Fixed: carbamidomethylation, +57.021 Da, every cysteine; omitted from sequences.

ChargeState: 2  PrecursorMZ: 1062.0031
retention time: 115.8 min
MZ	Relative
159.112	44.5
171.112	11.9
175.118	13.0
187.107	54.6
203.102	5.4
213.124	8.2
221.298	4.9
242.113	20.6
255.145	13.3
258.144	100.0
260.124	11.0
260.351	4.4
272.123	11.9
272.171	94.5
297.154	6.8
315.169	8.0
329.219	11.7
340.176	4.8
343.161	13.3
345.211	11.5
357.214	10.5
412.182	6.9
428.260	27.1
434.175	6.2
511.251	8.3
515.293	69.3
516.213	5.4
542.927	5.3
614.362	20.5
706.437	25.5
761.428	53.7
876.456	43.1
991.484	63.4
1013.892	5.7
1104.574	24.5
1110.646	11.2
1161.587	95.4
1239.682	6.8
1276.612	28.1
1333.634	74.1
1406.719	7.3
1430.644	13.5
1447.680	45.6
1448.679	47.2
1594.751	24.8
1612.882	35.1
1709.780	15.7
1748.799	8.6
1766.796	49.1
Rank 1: SVAVGDFNGDGIDDFVSGVPR
Match probability: 99%
Alternative assignments: none close
Chemical formula: C92H139N25O33; Precursor mass error: -2.4 ppm; Share of listed intensity explained: 84%; Source protein: Integrin alpha-V (ITGAV, P06756); Residues: 255-275; Precursor neutral mass: 2121.992 Da; Residues whose order the peaks leave open: S1-V2, G18-V19
Peak assignments: a2 (159.112), internal-VA (171.112), y1 (175.118), b2 (187.107), y2-NH3 (255.145), b3 (258.144), internal-VGD (272.123), y2 (272.171), a4 (329.219), internal-AVGD (343.161), b4 (357.214), y4 (428.260), b6-H2O (511.251), y5 (515.293), y6 (614.362), y7 (761.428), y8 (876.456), y9 (991.484), y10 (1104.574), y11 (1161.587), y12 (1276.612), y13 (1333.634), y14-NH3 (1430.644), y14 (1447.680), y14 13C (1448.679), y15 (1594.751), y16 (1709.780), y17-H2O (1748.799), y17 (1766.796)

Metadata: Organism: Homo sapiens. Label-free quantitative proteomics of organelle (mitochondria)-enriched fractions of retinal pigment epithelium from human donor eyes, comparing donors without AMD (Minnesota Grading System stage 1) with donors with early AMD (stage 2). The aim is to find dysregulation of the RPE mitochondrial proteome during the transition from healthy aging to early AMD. Experimental condition: material: retinal pigment epithelium, organelle-enriched fraction; clinical group: early AMD (Minnesota Grading System stage 2). Protein digestion was performed with trypsin. Mass spectrometer used: Orbitrap Fusion Lumos.